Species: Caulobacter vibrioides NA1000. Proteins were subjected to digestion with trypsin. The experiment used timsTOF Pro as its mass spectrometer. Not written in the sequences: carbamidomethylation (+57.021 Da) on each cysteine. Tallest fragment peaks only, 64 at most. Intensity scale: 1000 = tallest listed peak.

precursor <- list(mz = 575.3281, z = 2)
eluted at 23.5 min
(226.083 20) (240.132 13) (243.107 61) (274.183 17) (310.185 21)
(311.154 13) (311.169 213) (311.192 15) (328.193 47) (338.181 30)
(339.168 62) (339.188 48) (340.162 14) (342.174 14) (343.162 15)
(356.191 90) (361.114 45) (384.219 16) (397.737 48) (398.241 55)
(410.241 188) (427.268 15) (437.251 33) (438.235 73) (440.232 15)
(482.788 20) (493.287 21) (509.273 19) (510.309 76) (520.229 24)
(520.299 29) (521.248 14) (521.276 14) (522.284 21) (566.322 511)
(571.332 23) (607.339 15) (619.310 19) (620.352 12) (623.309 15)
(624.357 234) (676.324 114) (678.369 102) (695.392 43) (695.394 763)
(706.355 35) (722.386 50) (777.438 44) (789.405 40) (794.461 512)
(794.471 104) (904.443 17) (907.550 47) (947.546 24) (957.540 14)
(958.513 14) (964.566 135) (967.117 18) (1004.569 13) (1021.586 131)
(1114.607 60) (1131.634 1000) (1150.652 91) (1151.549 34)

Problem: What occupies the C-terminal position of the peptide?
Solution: That is arginine (R).

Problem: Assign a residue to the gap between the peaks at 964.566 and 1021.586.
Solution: The separation is 57.020, consistent with glycine (G) at residue mass 57.021.

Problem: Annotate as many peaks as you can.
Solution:
- y2 +VR, 274.183
- y4 +VH, 510.309
- y5 +N, 624.357
- y6 +A, 695.394
- y7 +V, 794.461
- y7++, 397.737
- y8 +I, 907.550
- y9 +G, 964.566
- y9++, 482.788
- y10 +G, 1021.586
- b3 +QGG, 243.107
- b4 +I, 356.191
- y4-NH3, 493.287
- y6-NH3, 678.369
- y7-NH3, 777.438
- y9-NH3, 947.546
- y10-NH3, 1004.569
- b3-NH3, 226.083
- b4-H2O, 338.181
- b4-NH3, 339.168
- b5-H2O, 437.251
- b5-NH3, 438.235
- b6-NH3, 509.273
- b7-NH3, 623.309
- b8-NH3, 722.386
- b10-NH3, 958.513
- precursor-H2O++, 566.322
- IVAN internal, 398.241

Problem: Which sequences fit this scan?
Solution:
1. QGGIVANVHVR: 99%

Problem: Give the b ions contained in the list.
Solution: b3 and b4.

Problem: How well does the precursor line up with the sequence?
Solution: By calculation the m/z is 575.3280, which means an error of +0.2 ppm.